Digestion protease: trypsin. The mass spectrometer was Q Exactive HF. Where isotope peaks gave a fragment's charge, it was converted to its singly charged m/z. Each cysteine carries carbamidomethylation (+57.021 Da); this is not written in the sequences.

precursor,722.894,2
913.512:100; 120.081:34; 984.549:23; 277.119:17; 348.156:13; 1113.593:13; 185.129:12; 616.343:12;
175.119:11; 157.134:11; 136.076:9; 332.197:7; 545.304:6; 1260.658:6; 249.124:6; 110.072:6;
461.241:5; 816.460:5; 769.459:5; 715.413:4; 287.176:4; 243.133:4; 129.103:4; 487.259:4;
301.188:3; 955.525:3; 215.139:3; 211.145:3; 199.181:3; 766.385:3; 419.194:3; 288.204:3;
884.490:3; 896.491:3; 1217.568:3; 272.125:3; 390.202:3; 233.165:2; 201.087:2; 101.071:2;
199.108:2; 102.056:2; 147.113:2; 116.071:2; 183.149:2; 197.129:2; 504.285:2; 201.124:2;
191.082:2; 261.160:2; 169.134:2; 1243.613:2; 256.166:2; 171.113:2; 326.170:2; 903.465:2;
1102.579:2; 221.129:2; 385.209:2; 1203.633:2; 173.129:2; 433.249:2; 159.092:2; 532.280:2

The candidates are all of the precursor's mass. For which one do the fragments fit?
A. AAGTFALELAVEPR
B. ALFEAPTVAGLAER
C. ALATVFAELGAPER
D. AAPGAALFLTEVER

The answer is B, ALFEAPTVAGLAER. b and y ions matched: 1 for A, 13 for B, 4 for C and 3 for D.

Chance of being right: 0.99
Assigned peaks: 913.512 is y9, 120.081 is F immonium, 984.549 is y10, 277.119 is internal FE, 348.156 is internal FEA, 1113.593 is y11, 185.129 is b2, 616.343 is y6, 175.119 is y1, 157.134 is a2, 332.197 is b3, 545.304 is y5, 1260.658 is y12, 249.124 is internal FE-CO, 461.241 is b4, 816.460 is y8, 715.413 is y7, 896.491 is y9-NH3, 390.202 is internal LFE, 233.165 is internal LF-CO, 201.087 is internal EA, 199.108 is internal PT, 102.056 is E immonium, 504.285 is a5, 201.124 is internal TV, 261.160 is internal LF, 171.113 is internal VA, 173.129 is internal TV-CO, 532.280 is b5